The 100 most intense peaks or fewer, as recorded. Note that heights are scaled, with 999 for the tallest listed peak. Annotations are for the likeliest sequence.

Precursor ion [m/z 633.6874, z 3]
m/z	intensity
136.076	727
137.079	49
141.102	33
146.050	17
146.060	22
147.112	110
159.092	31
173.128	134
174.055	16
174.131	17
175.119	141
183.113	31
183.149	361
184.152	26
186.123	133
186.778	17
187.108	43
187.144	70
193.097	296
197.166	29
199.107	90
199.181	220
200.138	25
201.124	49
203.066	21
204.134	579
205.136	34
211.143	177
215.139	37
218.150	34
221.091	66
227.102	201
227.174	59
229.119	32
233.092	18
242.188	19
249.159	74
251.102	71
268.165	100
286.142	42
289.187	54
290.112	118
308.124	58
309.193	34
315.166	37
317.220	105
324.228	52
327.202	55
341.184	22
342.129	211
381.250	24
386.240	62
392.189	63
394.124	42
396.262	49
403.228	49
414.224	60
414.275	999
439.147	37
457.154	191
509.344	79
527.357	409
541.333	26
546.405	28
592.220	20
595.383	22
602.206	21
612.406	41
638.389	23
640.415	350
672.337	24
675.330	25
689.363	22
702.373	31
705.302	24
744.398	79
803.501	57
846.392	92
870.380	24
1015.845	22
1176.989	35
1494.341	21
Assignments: [(147.112, "y1 +K"), (204.134, "y2 +G"), (317.220, "y3 +I"), (414.275, "y4 +P"), (527.357, "y5 +L"), (803.501, "y7 +YI"), (744.398, "y13(2+)"), (227.174, "b2 +LI"), (541.333, "b5 +KGE"), (640.415, "b6 +V"), (186.123, "y2-18"), (187.108, "y2-17"), (396.262, "y4-18"), (199.181, "a2"), (612.406, "a6"), (183.149, "internal LP-28"), (199.107, "internal PE-28"), (201.124, "internal EV-28"), (211.143, "internal LP"), (227.102, "internal PE"), (229.119, "internal EV"), (242.188, "internal IK"), (268.165, "internal PIG"), (286.142, "internal GEV"), (315.166, "internal KGE"), (324.228, "internal ILP"), (342.129, "internal PED"), (381.250, "internal LPIG"), (394.124, "internal DDY"), (457.154, "internal PEDD"), (136.076, "Imm-Y"), (137.079, "Imm-Y iso1"), (184.152, "internal LP-28 iso1"), (205.136, "y2 iso1")]
Peptide: LIKGEVPEDDYILPIGK - firm, 99%
Explained intensity: 71%; Backbone bonds with an ion: 10 of 16; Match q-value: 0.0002; Residues whose order the peaks leave open: K3-G4, P7-D10, Y11-I12

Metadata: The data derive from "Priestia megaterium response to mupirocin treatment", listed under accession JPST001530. In terms of species, the sample is from Priestia megaterium NBRC 15308 = ATCC 14581. Sample conditions: strain: NBRC 15308 (ATCC 14581). Protein digestion was performed with trypsin. Acquired on Q Exactive.